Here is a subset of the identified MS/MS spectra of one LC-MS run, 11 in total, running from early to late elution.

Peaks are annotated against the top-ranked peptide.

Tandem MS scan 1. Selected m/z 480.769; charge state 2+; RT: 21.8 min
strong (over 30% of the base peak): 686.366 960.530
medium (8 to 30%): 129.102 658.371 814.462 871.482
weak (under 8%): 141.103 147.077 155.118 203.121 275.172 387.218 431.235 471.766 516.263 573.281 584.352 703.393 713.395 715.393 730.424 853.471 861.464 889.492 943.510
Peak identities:
y2 +GA: 147.077
y3 +K: 275.172
y7: 730.424
y8 +M: 861.464
y8 2+: 431.235
b3 +VMR: 387.218
b4 +E: 516.263
b5 +G: 573.281
b6 +I: 686.366
b7 +K: 814.462
b8 +G: 871.482
y7-NH3: 713.395
b8-H2O: 853.471
a2: 203.121
a6: 658.371
precursor-H2O 2+: 471.766
precursor: 960.530
ID: VMREGIKGA
Match confidence: confident
Alternatives: nothing close
PTMs: none; Monoisotopic mass: 959.5222 Da; Backbone bonds with an ion: 8 of 8; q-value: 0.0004

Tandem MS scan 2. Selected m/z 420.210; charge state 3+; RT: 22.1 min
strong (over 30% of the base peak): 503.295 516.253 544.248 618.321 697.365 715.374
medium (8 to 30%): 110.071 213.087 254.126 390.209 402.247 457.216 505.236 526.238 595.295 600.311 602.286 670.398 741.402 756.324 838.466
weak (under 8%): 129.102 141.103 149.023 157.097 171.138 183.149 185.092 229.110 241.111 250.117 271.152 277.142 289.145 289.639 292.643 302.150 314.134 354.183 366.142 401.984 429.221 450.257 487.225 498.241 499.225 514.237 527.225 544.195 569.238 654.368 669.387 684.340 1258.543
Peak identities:
y3 +NRI: 402.247
y4 +T: 503.295
y5 +D: 618.321
y6 +P: 715.374
b2 +NR: 271.152
b4 +EG: 457.216
b4 2+: 229.110
b5 +S: 544.248
b7 +PD: 756.324
y5-H2O: 600.311
y6-H2O: 697.365
b2-NH3: 254.126
b5-H2O: 526.238
b5-NH3: 527.225
a4: 429.221
a5: 516.253
SP-CO internal: 157.097
SP internal: 185.092
PD internal: 213.087
PDT internal: 314.134
DTNR internal: 487.225
ID: NREGSPDTNRI
Match confidence: confident
Alternatives: nothing close
PTMs: none; Monoisotopic mass: 1257.6062 Da; Backbone bonds with an ion: 6 of 10; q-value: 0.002

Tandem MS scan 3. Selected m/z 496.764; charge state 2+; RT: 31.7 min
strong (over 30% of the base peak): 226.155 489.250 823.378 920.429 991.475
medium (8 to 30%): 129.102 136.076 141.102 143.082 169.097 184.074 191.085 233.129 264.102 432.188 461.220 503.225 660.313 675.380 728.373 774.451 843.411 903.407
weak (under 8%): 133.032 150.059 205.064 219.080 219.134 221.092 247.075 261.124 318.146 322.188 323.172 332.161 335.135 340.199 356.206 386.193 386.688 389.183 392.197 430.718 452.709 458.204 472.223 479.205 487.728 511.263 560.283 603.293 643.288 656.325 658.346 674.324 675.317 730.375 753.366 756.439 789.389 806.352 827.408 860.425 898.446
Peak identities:
y2 +TV: 219.134
y6: 675.380
y7 +V: 774.451
b2 +SM: 219.080
b3 +V: 318.146
b4 +A: 389.183
y6-NH3: 658.346
y7-H2O: 756.439
a2: 191.085
ID: SMVARTQTV
Match confidence: probable
Alternatives: nothing close
PTMs: none; Monoisotopic mass: 991.5121 Da; Backbone bonds with an ion: 4 of 8; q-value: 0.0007
Apparently also in the isolation window: APYGNPKNM/2 at m/z 496.24, with y1 150.059, b2 169.097, y2 264.102, b3 332.161, y3 392.197, y4 489.250, b5 503.225, y5 603.293, y6 660.313, b7 728.373, y7 823.378, y8 920.429

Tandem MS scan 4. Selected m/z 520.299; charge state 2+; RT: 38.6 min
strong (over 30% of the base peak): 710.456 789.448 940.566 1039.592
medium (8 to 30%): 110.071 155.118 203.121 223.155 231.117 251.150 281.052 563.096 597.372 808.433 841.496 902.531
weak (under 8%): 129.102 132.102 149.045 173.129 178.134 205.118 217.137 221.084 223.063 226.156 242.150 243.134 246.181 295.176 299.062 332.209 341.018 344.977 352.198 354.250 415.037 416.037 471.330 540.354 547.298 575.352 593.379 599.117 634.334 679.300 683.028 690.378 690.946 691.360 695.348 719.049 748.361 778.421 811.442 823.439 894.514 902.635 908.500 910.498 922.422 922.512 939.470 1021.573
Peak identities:
y5: 575.352
y6 +D: 690.378
y7 +V: 789.448
y8 +L: 902.531
b2 +HL: 251.150
b7: 823.439
b8 +V: 922.512
b3-H2O: 332.209
a2: 223.155
a8: 894.514
precursor: 1039.592
H immonium: 110.071
ID: HLVDRTTVV
Match confidence: confident
Alternatives: nothing close
PTMs: none; Monoisotopic mass: 1038.5822 Da; Backbone bonds with an ion: 6 of 8; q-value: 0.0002

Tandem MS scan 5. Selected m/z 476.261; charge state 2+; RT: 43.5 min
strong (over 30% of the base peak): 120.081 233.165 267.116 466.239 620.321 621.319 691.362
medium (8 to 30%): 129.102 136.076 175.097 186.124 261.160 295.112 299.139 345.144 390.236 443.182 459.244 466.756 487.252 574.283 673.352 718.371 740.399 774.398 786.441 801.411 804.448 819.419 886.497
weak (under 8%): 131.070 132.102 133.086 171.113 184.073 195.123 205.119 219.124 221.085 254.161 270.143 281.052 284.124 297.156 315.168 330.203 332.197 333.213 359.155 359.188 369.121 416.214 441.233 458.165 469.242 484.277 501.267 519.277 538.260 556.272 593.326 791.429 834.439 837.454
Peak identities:
y2 +SV: 205.119
y3 +K: 333.213
y4 +G: 390.236
y5 +E: 519.277
y6 +T: 620.321
y7 +A: 691.362
y8 +L: 804.448
b2 +FL: 261.160
b3 +A: 332.197
b8: 834.439
y5-H2O: 501.267
y7-H2O: 673.352
y8-H2O: 786.441
a2: 233.165
GK internal: 186.124
EGK-H2O internal: 297.156
EGK internal: 315.168
ATEG internal: 359.155
TEGK internal: 416.214
F immonium: 120.081
ID: FLATEGKSV
Match confidence: confident
Alternatives: nothing close
PTMs: none; Monoisotopic mass: 950.5073 Da; Backbone bonds with an ion: 8 of 8; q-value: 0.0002

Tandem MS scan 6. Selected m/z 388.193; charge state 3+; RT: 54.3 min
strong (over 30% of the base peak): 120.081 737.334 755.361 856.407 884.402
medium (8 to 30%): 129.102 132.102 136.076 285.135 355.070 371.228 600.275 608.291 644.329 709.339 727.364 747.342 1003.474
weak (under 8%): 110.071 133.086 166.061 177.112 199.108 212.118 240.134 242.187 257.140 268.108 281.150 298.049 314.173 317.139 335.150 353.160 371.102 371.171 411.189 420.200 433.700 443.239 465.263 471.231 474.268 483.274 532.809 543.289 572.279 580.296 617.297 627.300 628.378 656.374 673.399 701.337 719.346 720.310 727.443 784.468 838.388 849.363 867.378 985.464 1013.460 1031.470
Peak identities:
y1 +L: 132.102
b2 +FH: 285.135
b5 +ERG: 627.300
b6 +Q: 755.361
b7 +E: 884.402
b8 +F: 1031.470
b7-NH3: 867.378
b7-H2O 2+: 433.700
b8-H2O: 1013.460
a2: 257.140
a6: 727.364
a7: 856.407
a8: 1003.474
ERGQ internal: 471.231
H immonium: 110.071
F immonium: 120.081
ID: FHERGQEFL
Match confidence: confident
Alternatives: nothing close
PTMs: none; Monoisotopic mass: 1161.5567 Da; Backbone bonds with an ion: 5 of 8; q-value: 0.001

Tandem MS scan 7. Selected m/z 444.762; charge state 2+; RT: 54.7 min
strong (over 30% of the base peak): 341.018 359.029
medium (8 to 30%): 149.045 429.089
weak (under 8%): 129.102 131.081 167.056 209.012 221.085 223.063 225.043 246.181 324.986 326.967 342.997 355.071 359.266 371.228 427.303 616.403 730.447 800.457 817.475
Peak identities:
y2 +KV: 246.181
y3 +L: 359.266
y6 +GSL: 616.403
y7 +N: 730.447
y8 +S: 817.475
y8-NH3: 800.457
a2: 131.081
ID: ASNGSLLKV
Match confidence: probable
Alternatives: nothing close
PTMs: none; Monoisotopic mass: 887.5076 Da; Backbone bonds with an ion: 5 of 8; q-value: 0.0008

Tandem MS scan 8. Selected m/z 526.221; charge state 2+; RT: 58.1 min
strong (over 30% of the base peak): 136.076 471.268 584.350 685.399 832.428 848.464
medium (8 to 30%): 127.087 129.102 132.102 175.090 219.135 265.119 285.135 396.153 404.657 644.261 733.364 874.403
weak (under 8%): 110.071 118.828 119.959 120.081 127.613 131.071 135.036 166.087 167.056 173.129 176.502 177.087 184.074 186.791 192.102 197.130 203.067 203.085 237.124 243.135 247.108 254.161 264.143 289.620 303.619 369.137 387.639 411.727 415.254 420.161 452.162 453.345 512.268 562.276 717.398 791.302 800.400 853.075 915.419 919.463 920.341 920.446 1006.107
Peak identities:
y1 +L: 132.102
b2 +FH: 285.135
b6: 644.261
b7 +M[+15.9949]: 791.302
b7 2+: 396.153
b8 +E: 920.341
y2-H2O: 243.135
b7-NH3 2+: 387.639
b8-NH3 2+: 452.162
H immonium: 110.071
F immonium: 120.081
ID: FHMGGNM[+15.9949]EL
Match confidence: probable
Alternatives: nothing close
PTMs: oxidation on M7; Monoisotopic mass: 1050.4263 Da; Backbone bonds with an ion: 4 of 8; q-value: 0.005

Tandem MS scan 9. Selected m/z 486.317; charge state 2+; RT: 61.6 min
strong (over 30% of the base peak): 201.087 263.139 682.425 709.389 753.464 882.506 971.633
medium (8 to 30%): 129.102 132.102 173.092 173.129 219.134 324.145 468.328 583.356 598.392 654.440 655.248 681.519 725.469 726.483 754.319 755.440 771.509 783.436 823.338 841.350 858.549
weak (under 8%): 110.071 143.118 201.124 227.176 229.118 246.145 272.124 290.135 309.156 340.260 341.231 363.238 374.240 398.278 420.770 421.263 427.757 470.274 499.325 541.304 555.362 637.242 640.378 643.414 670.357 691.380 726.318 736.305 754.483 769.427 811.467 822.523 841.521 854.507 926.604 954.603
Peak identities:
y1 +I: 132.102
y2 +N: 246.145
y3 +K: 374.240
y6 +GLV: 643.414
y7 +K: 771.509
b2 +SL: 201.124
b5 +KGL: 499.325
b6 +V: 598.392
b7 +K: 726.483
b8 2+ +N: 420.770
y2-NH3: 229.118
y7-NH3: 754.483
b8-H2O: 822.523
a2: 173.129
ID: SLKGLVKNI
Match confidence: probable
Alternatives: nothing close
PTMs: none; Monoisotopic mass: 970.6175 Da; Backbone bonds with an ion: 6 of 8; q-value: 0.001

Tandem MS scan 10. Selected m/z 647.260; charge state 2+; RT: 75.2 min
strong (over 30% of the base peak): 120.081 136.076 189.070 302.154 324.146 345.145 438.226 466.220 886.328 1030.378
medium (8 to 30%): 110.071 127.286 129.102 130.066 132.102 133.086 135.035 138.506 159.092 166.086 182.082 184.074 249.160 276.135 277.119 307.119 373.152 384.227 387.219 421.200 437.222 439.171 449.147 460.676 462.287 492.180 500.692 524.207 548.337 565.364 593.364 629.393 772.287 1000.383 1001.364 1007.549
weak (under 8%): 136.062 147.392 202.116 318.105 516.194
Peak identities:
y1 +F: 166.086
b2 +WH: 324.146
b3 +D: 439.171
b5 +WM[+15.9949]: 772.287
b6 +N: 886.328
b7 +N: 1000.383
b7 2+: 500.692
y2-H2O: 276.135
y2-NH3: 277.119
b7-NH3 2+: 492.180
DWM[+15.9949] internal: 449.147
H immonium: 110.071
F immonium: 120.081
W immonium: 159.092
ID: WHDWM[+15.9949]NNQF
Match confidence: confident
Alternatives: nothing close
PTMs: oxidation on M5; Monoisotopic mass: 1292.5033 Da; Backbone bonds with an ion: 6 of 8; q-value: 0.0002

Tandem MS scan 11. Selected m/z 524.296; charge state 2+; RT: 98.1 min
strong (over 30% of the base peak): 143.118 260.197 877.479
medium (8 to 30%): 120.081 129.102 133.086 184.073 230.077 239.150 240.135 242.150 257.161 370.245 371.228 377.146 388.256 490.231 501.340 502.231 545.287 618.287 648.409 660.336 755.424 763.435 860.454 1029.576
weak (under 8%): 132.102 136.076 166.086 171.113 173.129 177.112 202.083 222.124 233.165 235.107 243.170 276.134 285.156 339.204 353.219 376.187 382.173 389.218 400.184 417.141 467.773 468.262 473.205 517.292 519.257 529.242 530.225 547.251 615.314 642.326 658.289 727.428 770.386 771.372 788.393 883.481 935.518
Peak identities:
y1 +I: 132.102
y2 +K: 260.197
y3 +Q: 388.256
y4 +I: 501.340
y5 +F: 648.409
y6 +D: 763.435
y7 +N: 877.479
b2 +GL: 171.113
b3 +N: 285.156
b4 +D: 400.184
b5 +F: 547.251
b6 +I: 660.336
b7 +Q: 788.393
y2-NH3: 243.170
y3-H2O: 370.245
y3-NH3: 371.228
y7-NH3: 860.454
b4-H2O: 382.173
b5-H2O: 529.242
b5-NH3: 530.225
b6-H2O: 642.326
b7-H2O: 770.386
b7-NH3: 771.372
a2: 143.118
a3: 257.161
a5: 519.257
ND-CO internal: 202.083
ND internal: 230.077
IQ internal: 242.150
DFI internal: 376.187
NDF internal: 377.146
FIQ internal: 389.218
LNDF internal: 490.231
F immonium: 120.081
ID: GLNDFIQKI
Match confidence: confident
Alternatives: nothing close
PTMs: none; Monoisotopic mass: 1046.5760 Da; Backbone bonds with an ion: 7 of 8; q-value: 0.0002

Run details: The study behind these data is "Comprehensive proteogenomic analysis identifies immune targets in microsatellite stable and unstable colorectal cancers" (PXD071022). The sample derives from Homo sapiens. Recorded for this sample: material: primary tumor tissue (colon); clinical group: colorectal adenocarcinoma; extract: HLA class I peptides (W6/32 immunoprecipitation). No protease was used to prepare these peptides. The experiment used Orbitrap Ascend as its mass spectrometer.